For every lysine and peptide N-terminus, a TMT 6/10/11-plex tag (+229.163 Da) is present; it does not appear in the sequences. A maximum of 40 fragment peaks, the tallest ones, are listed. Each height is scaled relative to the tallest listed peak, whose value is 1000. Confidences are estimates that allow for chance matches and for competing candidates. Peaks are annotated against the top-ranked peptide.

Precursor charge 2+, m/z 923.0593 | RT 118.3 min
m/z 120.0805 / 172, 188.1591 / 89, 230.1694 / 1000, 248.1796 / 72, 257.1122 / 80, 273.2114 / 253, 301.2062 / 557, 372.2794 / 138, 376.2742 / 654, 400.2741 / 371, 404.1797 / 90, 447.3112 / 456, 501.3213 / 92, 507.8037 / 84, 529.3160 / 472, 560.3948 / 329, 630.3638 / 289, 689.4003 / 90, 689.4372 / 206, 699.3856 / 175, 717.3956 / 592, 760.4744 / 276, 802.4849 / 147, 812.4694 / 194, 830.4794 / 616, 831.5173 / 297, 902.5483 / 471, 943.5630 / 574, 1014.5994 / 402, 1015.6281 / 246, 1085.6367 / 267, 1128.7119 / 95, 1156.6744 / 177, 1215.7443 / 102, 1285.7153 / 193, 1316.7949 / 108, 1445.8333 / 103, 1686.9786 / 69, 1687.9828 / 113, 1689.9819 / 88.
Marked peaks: 376.2742 [y1], 447.3112 [y2], 560.3948 [y3], 689.4372 [y4], 760.4744 [y5], 831.5173 [y6], 902.5483 [y7], 1015.6281 [y8], 1128.7119 [y9], 1215.7443 [y10], 1316.7949 [y11], 1445.8333 [y12], 301.2062 [b1], 400.2741 [b2], 529.3160 [b3], 630.3638 [b4], 717.3956 [b5], 830.4794 [b6], 943.5630 [b7], 1014.5994 [b8], 1085.6367 [b9], 1156.6744 [b10], 1285.7153 [b11], 699.3856 [b5-H2O], 812.4694 [b6-H2O], 273.2114 [a1], 372.2794 [a2], 501.3213 [a3], 689.4003 [a5], 802.4849 [a6], 230.1694 [tag ion]
Call: AVETSLLAAAELAK
P(correct): 99%
Molecular formula: C77[13C]8H147N17[15N]2O25; Calculated monoisotopic mass: 1844.1025 Da; Error: +0.9 ppm; Share of listed intensity explained: 92%; Source protein: Pyruvate dehydrogenase E1 component subunit beta, mitochondrial (Pdhb, Q7K5K3); Order taken from the database: none

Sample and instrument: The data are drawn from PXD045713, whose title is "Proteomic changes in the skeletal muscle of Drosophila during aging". This sample is of Drosophila melanogaster origin. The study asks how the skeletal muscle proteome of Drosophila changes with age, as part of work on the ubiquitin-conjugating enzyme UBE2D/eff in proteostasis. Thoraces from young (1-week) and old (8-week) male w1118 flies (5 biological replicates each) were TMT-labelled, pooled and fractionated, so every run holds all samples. Thoraces (50 per sample) homogenised in 8 M urea, LysC/trypsin digestion, TMT 10-plex labelling, pooled, basic pH reverse-phase fractionation, acidic pH C18 nanoLC-MS/MS on Orbitrap Fusion, data-dependent HCD. Sample conditions: run type: fraction series; strain: w1118; material: thorax (skeletal muscle), male; mixed conditions: age 1 week and 8 weeks; fraction: 4. Digested with trypsin. Tandem mass spectra were obtained on Orbitrap Fusion by means of HCD fragmentation.